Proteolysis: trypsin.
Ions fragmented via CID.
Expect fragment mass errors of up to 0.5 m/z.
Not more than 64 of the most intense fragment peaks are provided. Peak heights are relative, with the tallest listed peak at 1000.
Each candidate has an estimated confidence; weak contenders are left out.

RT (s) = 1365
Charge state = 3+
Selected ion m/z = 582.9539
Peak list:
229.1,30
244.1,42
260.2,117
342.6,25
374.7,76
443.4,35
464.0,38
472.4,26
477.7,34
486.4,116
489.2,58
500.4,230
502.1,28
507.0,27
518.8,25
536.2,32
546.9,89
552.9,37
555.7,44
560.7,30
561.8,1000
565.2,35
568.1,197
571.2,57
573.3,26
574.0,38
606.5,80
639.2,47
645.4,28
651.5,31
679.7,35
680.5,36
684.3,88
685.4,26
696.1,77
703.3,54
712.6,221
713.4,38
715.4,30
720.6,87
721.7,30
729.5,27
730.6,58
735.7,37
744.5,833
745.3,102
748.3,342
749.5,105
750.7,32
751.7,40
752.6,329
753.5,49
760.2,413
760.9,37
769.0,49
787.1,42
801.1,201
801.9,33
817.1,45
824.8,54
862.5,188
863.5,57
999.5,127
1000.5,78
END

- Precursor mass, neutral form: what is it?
  The expression (m/z − 1.00728) × 3 evaluates to 1745.840 Da.

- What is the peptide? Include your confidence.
  [Carbamidomethyl]-GELTRTFHPDM[Oxidation]EIK (85%)

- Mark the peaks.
  244.1: b2
260.2: y2
443.4: y7++
500.4: b8++
536.2: y4
606.5: b10++
645.4: y10++
715.4: b6
744.5: b12++
748.3: y6
749.5: y6 iso1
752.6: y12++
801.1: b13++
817.1: y13++
862.5: b7
863.5: b7 iso1
999.5: b8
1000.5: b8 iso1

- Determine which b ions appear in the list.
  b2, b6, b7, b8, b10, b12 and b13.

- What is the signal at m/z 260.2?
  That peak, m/z 260.2, is y2: the last 2 residues (IK), charge 1+.

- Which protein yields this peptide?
  Large ribosomal subunit protein uL6 (rplF, P46898), residues 32 to 45.